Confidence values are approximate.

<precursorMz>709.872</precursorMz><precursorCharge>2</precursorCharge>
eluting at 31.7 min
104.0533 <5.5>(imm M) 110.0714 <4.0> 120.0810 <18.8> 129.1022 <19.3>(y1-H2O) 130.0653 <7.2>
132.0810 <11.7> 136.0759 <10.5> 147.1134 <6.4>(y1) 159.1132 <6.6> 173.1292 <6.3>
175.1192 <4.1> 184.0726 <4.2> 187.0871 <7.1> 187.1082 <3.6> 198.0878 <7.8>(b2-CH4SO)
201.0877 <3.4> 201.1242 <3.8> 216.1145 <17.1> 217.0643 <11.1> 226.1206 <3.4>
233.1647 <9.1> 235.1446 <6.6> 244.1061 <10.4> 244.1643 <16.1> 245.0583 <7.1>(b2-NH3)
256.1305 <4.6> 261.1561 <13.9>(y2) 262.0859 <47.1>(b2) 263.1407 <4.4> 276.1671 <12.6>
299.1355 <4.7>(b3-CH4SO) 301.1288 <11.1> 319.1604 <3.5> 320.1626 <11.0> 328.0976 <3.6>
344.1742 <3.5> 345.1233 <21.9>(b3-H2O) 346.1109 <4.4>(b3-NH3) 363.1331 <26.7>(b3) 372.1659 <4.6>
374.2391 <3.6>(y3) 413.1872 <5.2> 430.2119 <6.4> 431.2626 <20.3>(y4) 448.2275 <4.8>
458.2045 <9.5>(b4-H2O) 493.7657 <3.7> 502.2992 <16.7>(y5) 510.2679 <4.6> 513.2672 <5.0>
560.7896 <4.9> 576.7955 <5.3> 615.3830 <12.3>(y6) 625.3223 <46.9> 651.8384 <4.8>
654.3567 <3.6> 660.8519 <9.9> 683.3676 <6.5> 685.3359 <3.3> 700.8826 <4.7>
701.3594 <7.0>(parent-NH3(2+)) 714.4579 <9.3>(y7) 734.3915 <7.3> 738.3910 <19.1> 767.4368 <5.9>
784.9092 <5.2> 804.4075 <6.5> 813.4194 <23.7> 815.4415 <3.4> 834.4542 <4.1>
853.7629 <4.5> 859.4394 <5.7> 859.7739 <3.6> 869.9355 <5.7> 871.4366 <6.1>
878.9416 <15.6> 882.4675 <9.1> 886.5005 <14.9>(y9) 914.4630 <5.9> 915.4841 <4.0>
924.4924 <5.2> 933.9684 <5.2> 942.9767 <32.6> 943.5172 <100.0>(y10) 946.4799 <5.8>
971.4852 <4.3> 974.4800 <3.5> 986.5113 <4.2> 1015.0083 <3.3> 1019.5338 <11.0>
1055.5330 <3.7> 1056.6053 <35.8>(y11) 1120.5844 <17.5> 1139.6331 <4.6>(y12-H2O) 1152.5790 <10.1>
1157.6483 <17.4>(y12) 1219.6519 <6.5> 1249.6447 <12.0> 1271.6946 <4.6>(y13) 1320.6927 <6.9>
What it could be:
- M(+15.99)NTIGGDVLAGLNK, confident, 99%
PTMs: oxidation on M1; Monoisotopic mass: 1417.7235 Da; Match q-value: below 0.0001; From protein: 3-hydroxyacyl-CoA dehydrogenase NAD-binding protein (Celly_2545, F0RIL8); Protein's organism: Cellulophaga lytica
Apparently also in the isolation window: GWGAMGTFTVTHDISKYTR [z=3] - y1 175.1192, b2 244.1061, y2 276.1671, b3 301.1288, b4 372.1659, y5 654.3567, y6 767.4368, y7 882.4675, y8 1019.5338, y10 1219.6519, y11 1320.6927

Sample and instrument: Organisms in this study: Cellulophaga lytica and Pseudosulfitobacter pseudonitzschiae. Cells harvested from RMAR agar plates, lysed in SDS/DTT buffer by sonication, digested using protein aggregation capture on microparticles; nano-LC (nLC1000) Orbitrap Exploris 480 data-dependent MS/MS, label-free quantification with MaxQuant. Sample details: material: cells from agar colonies; medium: RMAR agar (1.2% agar). Proteolysis was carried out with trypsin. Fragmentation was carried out by HCD, with Orbitrap Exploris 480 as the instrument.